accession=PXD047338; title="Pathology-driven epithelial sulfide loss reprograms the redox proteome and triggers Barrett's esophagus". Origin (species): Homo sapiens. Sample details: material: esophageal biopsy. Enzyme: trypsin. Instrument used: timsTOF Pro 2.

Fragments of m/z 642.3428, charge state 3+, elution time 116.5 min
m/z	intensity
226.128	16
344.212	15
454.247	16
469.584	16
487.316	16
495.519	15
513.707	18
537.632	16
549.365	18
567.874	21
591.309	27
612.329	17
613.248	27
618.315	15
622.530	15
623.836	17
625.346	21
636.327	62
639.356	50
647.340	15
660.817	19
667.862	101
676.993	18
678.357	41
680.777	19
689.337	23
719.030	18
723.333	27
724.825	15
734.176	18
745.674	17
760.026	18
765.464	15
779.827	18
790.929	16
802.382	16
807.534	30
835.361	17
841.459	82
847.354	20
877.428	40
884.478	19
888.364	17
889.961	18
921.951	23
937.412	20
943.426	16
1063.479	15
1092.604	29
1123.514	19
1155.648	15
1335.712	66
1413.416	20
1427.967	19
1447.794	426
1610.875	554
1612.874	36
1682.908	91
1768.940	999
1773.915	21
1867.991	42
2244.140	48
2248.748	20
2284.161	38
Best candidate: GVSAYLSRPSPFDLFIR
Match confidence: almost certain
Intensity explained: 64%; Order taken from the database: R8-S10, P11-D13, L14-R17
Annotated peaks:
m/z 454.247: y7²⁺
m/z 591.309: b6
m/z 667.862: y11²⁺
m/z 678.357: b7
m/z 689.337: b13²⁺
m/z 841.459: y14²⁺
m/z 1447.794: y12
m/z 1610.875: y13
m/z 1768.940: y15
m/z 1867.991: y16